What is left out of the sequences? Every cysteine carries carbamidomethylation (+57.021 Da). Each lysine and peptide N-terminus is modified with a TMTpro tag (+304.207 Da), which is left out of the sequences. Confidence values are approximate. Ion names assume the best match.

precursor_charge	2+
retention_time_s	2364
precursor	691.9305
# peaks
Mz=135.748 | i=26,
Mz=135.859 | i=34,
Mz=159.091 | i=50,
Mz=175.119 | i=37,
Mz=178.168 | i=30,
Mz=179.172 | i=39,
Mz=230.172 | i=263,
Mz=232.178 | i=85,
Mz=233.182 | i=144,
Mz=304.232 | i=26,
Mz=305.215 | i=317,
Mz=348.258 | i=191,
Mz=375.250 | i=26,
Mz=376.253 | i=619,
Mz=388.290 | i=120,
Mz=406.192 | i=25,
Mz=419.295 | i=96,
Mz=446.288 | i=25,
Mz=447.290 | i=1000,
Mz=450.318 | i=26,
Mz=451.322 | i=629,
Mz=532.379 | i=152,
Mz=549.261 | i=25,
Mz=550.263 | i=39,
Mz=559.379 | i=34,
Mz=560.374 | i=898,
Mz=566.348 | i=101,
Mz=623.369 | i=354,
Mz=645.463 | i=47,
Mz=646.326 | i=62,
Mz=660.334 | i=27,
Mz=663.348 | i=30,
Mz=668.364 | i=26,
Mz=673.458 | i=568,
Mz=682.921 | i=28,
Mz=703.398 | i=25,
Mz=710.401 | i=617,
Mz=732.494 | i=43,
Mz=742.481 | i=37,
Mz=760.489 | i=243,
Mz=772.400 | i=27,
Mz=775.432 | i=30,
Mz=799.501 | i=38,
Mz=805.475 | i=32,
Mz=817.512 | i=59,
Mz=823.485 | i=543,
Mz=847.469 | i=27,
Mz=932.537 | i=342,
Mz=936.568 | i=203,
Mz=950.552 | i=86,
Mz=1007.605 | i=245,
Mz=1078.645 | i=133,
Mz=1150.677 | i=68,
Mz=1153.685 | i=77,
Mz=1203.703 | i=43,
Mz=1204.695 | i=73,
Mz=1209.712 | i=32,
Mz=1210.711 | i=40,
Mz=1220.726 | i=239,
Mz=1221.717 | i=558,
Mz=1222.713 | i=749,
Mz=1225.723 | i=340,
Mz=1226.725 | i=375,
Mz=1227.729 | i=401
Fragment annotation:
y1	451.322
y2	566.348
y3	623.369
y4	710.401
y5	823.485
y6	936.568
y7	1007.605
b1	376.253
b2	447.290
b3	560.374
b4	673.458
b5	760.489
b6	817.512
b7	932.537
y5-H2O	805.475
b5-H2O	742.481
b6-H2O	799.501
a1	348.258
a2	419.295
a3	532.379
a4	645.463
a5	732.494
precursor-H2O++	682.921
intact tag	305.215
Best hit: AAILSGDK (99%)
Modifications: only the fixed ones
Molecular formula: C49[13C]14H109N11[15N]4O18
Explained intensity: 62%
Cleavages seen: 7 of 7
Termini: one end was not made by the enzyme

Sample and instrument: Species of origin: Homo sapiens. The sample: material: cells. The protease used was trypsin. For these spectra the fragmentation method was HCD.